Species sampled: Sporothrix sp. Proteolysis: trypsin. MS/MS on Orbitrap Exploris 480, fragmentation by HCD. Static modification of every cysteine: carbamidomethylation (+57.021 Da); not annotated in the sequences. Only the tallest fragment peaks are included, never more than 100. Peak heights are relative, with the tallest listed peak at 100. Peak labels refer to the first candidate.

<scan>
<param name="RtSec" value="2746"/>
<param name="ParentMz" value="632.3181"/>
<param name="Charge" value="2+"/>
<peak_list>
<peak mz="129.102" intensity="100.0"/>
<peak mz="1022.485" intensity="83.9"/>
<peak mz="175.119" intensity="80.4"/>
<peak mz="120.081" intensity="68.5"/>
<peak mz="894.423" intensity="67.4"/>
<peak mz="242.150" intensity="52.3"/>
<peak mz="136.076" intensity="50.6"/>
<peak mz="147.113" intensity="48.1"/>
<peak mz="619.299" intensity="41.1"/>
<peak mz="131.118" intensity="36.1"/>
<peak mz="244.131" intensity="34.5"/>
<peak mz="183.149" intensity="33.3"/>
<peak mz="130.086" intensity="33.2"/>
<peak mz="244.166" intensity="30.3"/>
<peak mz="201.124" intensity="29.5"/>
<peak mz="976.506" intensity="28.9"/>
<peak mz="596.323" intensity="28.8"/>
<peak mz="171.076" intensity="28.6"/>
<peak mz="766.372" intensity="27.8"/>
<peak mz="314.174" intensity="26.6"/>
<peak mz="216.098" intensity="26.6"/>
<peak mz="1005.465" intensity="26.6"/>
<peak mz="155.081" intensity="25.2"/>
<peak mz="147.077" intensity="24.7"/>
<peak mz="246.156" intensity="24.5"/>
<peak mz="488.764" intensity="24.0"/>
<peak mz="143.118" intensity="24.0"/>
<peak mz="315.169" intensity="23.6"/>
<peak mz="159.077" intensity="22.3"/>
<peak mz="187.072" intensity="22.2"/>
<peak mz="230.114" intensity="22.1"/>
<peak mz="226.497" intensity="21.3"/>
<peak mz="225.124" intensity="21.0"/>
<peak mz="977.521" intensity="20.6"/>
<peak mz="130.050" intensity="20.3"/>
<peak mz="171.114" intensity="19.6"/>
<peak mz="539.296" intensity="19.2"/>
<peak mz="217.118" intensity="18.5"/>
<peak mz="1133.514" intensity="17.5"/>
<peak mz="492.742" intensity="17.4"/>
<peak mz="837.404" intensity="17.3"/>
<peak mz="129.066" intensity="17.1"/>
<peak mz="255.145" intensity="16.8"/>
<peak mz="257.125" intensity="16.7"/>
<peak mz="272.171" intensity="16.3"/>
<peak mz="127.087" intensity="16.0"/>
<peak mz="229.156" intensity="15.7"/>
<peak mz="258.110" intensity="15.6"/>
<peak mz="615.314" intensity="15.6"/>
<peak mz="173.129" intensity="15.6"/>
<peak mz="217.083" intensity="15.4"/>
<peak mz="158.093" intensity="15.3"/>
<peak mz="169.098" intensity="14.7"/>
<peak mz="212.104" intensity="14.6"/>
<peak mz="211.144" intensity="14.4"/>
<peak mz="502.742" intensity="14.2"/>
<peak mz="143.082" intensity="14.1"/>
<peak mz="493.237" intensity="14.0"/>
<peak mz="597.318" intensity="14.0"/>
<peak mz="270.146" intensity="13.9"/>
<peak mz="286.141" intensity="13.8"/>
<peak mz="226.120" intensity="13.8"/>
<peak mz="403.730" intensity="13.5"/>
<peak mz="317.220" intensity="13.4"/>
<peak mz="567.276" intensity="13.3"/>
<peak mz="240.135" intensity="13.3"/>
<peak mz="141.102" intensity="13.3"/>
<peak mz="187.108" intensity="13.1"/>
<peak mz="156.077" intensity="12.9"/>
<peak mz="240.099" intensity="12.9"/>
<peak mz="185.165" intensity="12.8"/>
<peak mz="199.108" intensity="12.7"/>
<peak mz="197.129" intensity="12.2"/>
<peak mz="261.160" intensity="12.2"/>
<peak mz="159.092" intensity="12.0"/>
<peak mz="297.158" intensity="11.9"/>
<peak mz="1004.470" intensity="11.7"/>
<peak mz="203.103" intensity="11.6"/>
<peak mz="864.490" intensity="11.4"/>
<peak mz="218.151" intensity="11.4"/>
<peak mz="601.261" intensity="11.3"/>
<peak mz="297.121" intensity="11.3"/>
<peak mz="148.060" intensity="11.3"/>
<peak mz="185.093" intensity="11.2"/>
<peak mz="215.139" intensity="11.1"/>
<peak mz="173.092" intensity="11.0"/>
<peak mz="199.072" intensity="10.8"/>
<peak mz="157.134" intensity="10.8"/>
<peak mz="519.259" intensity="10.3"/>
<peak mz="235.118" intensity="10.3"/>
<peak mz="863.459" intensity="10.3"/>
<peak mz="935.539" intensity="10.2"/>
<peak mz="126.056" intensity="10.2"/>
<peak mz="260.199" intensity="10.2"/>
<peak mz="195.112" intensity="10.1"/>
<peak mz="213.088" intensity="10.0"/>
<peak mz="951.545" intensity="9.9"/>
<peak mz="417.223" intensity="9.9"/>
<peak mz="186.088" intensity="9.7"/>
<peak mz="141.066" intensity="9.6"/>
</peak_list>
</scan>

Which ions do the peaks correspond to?
175.12 is y(1), 619.30 is y(5), 766.37 is y(6), 837.40 is y(7), 894.42 is y(8), 1022.49 is y(9), 242.15 is b(2), 158.09 is y(1)-17, 1005.47 is y(9)-17, 1133.51 is y(10)-17, 225.12 is b(2)-17, 257.13 is int. QGA, 120.08 is imm F

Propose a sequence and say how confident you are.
{"IQQGAFGCLNR": 0.99}

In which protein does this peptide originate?
Karyopherin Kap95 (kap95, A0ABP0B7V5, Sporothrix eucalyptigena), residues 240 to 250; the same sequence is also encoded elsewhere (other genes: 1).

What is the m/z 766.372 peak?
Peak at m/z 766.372, assigned y(6): the last 6 residues (FGCLNR), charge 1+.